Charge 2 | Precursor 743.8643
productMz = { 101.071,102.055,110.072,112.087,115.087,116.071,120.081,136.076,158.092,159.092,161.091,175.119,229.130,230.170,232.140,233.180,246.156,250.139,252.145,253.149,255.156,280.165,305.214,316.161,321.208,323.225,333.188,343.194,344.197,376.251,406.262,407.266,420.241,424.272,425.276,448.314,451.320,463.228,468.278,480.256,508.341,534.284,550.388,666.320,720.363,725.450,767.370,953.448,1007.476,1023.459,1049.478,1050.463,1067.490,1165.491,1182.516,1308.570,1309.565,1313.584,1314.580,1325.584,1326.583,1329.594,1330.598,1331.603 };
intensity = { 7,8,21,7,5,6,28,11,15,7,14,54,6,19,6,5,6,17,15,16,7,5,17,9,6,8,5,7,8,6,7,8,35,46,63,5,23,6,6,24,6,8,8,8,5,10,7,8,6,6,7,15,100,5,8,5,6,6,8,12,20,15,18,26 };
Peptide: (tmtpro)-N(deam)NWTGEFSAR
Probability: 99%
Close rivals: none found
Molecular formula: C59[13C]7H96N16[15N]2O21
Calculated mass: 1485.7173 Da
Error: -2.2 ppm
Backbone bonds with an ion: 8 of 9
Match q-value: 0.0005
From protein: BRISC and BRCA1-A complex member 2 (BABAM2, Q9NXR7)
Observed mass: 1485.714 Da
Order taken from the database: G5-E6
Peak assignments: imm. E at 102.06; imm. R-NH3 at 112.09; imm. F at 120.08; y(1)-NH3 at 158.09; imm. W at 159.09; y(1) at 175.12; y(2)-NH3 at 229.13; y(2) at 246.16; whole tag at 305.21; y(3)-NH3 at 316.16; y(3) at 333.19; b(1) at 420.24; y(4)-NH3 at 463.23; y(4) at 480.26; b(2) at 534.28; y(6) at 666.32; b(3) at 720.36; y(7) at 767.37; y(8) at 953.45; b(6) at 1007.48; y(9)-H2O at 1049.48; y(9)-NH3 at 1050.46; y(9) at 1067.49

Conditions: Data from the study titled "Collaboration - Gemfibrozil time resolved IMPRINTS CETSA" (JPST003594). The origin of the sample is Homo sapiens. Recorded for this sample: strain: PC3; fraction: 5. Digest: trypsin. Instrument and fragmentation method: Q Exactive, HCD.